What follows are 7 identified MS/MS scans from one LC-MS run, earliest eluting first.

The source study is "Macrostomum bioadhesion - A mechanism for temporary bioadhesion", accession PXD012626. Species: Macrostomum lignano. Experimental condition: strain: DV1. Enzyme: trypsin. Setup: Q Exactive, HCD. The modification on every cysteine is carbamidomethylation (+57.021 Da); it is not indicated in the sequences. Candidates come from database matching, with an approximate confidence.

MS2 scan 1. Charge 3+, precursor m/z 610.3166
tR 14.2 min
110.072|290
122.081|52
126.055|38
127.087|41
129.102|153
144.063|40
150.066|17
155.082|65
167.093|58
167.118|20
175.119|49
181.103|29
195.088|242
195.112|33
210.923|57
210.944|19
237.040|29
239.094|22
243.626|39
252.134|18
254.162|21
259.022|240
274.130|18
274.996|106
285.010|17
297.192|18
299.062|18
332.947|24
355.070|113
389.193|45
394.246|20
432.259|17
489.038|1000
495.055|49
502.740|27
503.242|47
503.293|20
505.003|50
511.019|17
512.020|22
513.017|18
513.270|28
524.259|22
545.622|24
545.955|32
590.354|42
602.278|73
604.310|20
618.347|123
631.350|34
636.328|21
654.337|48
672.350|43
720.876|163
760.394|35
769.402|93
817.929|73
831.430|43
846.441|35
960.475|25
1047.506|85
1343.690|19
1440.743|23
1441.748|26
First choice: HGPPPPAKSEAEQAKER
Assignment confidence: 0.99
Chemical formula: C78H125N25O26; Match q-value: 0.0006
Annotation: imm H at 110.072; b2 at 195.088; y13²⁺ at 720.876; y14²⁺ at 769.402; y9 at 1047.506; y15²⁺ at 817.929; a2 at 167.093; y1 at 175.119; b7 at 654.337; b4 at 389.193; y12²⁺ at 672.350; y7 at 831.430; b5²⁺ at 243.626; y16²⁺ at 846.441; y6 at 760.394; y5 at 631.350; y15³⁺ M+1 at 545.955; y14³⁺ at 513.270; y13 M+1 at 1441.748; y8 at 960.475; y15³⁺ at 545.622; y13 at 1440.743; y9²⁺ at 524.259; b7-H2O at 636.328; precursor-H2O³⁺ at 604.310; internal PPAK at 394.246; y4 at 503.293; y12 at 1343.690; internal PAK at 297.192; b3-H2O at 274.130; internal GPP at 252.134; y3 at 432.259

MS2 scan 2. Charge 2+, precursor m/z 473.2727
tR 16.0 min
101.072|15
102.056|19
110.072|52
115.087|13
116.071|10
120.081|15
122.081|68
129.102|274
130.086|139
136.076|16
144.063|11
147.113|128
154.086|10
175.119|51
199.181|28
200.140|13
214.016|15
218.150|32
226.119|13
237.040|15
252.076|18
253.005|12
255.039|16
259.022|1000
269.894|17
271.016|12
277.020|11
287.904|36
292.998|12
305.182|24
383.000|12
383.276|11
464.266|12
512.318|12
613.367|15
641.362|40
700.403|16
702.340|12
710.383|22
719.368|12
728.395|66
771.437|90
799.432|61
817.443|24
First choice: LLREESAK
Assignment confidence: 0.99
Chemical formula: C40H72N12O14; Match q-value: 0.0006
Annotation: y1-H2O at 129.102; y1-NH3 at 130.086; y1 at 147.113; a7 at 771.437; b6 at 728.395; b7 at 799.432; b5 at 641.362; y2 at 218.150; a2 at 199.181; y3 at 305.182; b6-H2O at 710.383; imm E at 102.056; a6 at 700.403; a5 at 613.367; y2-H2O at 200.140; y6-NH3 at 702.340; b4 at 512.318; y6 at 719.368; precursor-H2O²⁺ at 464.266; b3 at 383.276

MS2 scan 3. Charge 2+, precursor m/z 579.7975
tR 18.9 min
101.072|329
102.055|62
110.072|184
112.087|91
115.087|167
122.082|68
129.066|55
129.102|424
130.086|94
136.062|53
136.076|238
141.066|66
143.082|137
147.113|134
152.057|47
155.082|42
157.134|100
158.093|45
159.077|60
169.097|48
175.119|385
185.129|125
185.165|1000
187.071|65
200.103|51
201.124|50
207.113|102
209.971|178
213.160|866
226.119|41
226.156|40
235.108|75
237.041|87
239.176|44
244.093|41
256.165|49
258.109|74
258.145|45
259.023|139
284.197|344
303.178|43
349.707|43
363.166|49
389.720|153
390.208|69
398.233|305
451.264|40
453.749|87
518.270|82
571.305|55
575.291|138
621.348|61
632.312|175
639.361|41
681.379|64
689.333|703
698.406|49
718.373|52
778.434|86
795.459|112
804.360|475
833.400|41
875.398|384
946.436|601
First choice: VLAADGGGGASGAR
Assignment confidence: 0.99
Chemical formula: C46H79N17O18; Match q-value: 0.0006; Protein match: Uncharacterized protein (BOX15_Mlig032161g1, A0A267E5F2)
Annotation: a2 at 185.165; b2 at 213.160; y9 at 689.333; y12 at 946.436; y10 at 804.360; y1 at 175.119; y11 at 875.398; b3 at 284.197; internal GA-CO at 101.072; y8 at 632.312; internal AA-CO at 115.087; y7 at 575.291; internal AA at 143.082; internal LA at 185.129; internal LA-CO at 157.134; imm R-NH3 at 112.087; y6 at 518.270; internal AAD at 258.109; y4 at 390.208; internal AS-H2O at 141.066; internal AD at 187.071; internal AS at 159.077; internal GA at 129.066; internal LAA at 256.165; y1-NH3 at 158.093; y3 at 303.178; internal ADG at 244.093

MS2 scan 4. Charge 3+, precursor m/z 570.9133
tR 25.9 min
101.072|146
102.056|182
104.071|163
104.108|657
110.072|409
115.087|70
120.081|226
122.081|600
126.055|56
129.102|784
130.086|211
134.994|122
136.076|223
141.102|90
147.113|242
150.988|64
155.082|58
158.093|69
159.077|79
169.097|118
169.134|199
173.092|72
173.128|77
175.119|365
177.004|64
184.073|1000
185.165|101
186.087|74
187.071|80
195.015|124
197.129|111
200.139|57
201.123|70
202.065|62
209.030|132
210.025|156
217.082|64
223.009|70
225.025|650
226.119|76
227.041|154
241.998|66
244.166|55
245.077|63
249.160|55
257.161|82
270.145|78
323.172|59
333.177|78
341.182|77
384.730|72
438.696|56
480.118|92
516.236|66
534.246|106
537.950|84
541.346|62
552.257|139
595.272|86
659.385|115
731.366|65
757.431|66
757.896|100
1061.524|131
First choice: KADEFEDSGHFDADK
Assignment confidence: 0.90
Chemical formula: C73H103N19O29; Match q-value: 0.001
Annotation: y1-H2O at 129.102; imm H at 110.072; y1 at 147.113; imm F at 120.081; y1-NH3 at 130.086; imm E at 102.056; y5 at 595.272; y3 at 333.177; b2 at 200.139; y8²⁺ at 438.696

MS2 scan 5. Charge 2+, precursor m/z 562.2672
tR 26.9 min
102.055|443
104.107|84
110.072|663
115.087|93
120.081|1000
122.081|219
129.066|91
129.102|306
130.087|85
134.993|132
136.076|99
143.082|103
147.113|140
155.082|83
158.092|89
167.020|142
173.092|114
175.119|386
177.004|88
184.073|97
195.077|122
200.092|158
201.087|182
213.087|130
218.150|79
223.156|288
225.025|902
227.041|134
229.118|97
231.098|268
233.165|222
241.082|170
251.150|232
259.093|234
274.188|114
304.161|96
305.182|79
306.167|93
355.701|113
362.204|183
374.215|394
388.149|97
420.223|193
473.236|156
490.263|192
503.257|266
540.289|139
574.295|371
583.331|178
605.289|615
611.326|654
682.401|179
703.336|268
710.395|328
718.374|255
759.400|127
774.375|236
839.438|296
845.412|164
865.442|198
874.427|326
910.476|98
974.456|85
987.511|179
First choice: EEFIDQGSAK
Assignment confidence: 0.99
Chemical formula: C48H74N12O19; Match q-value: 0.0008
Annotation: imm F at 120.081; y6 at 605.289; a1 at 102.055; y1-H2O at 129.102; a2 at 231.098; y7 at 718.374; b2 at 259.093; y8 at 865.442; y5 at 490.263; y4 at 362.204; b2-H2O at 241.082; y5-NH3 at 473.236; y1 at 147.113; b3-H2O at 388.149; y1-NH3 at 130.087; y3 at 305.182; y2 at 218.150

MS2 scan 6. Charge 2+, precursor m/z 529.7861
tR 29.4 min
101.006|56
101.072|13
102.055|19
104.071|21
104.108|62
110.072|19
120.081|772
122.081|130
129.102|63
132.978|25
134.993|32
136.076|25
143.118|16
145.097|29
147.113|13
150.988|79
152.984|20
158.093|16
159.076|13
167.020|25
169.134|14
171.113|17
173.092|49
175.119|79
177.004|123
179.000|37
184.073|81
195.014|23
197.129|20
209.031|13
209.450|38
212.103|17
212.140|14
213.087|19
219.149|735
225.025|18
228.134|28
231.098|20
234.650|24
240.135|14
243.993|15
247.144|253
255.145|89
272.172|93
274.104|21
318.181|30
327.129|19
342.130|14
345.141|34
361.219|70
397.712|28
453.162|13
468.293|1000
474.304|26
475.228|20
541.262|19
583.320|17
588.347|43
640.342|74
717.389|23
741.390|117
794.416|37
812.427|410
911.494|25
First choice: FVATGDPVPR
Assignment confidence: 0.99
Chemical formula: C48H75N13O14; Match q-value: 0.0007
Annotation: y4 at 468.293; imm F at 120.081; a2 at 219.149; y8 at 812.427; b2 at 247.144; y7 at 741.390; y2 at 272.172; y2-NH3 at 255.145; y1 at 175.119; y6 at 640.342; internal AT at 173.092; y8-H2O at 794.416; internal ATGD at 345.141; b3 at 318.181; internal AT-CO at 145.097; y8-H2O²⁺ at 397.712; y9 at 911.494; internal TGD at 274.104; internal PV at 197.129; internal DP at 213.087; y5 at 583.320; internal VA at 171.113; internal VA-CO at 143.118; y1-NH3 at 158.093; internal PV-CO at 169.134; internal TG at 159.076

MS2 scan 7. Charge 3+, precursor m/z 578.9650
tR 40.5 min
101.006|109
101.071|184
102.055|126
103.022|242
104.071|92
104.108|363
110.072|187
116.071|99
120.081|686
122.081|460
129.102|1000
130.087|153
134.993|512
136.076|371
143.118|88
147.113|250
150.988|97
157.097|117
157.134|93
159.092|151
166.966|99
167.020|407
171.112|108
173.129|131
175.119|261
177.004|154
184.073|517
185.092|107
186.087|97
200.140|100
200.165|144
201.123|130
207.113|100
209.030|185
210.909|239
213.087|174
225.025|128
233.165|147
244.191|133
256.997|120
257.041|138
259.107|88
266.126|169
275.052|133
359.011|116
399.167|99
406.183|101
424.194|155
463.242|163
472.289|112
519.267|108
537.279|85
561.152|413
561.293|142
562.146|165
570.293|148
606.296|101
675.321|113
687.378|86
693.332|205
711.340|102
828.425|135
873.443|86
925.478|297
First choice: HQASLSSVPSQFTFAK
Assignment confidence: 0.90
Chemical formula: C78H119N21O24; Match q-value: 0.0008
Annotation: y1-H2O at 129.102; imm F at 120.081; y8 at 925.478; y1 at 147.113; b7-H2O at 693.332; imm H at 110.072; imm Q at 101.071; b2 at 266.126; y8²⁺ at 463.242; b4 at 424.194; y1-NH3 at 130.087; y7 at 828.425; y2-NH3 at 201.123; b5-H2O at 519.267; b7 at 711.340; b6-H2O at 606.296; b4-H2O at 406.183; y2-H2O at 200.140; b5 at 537.279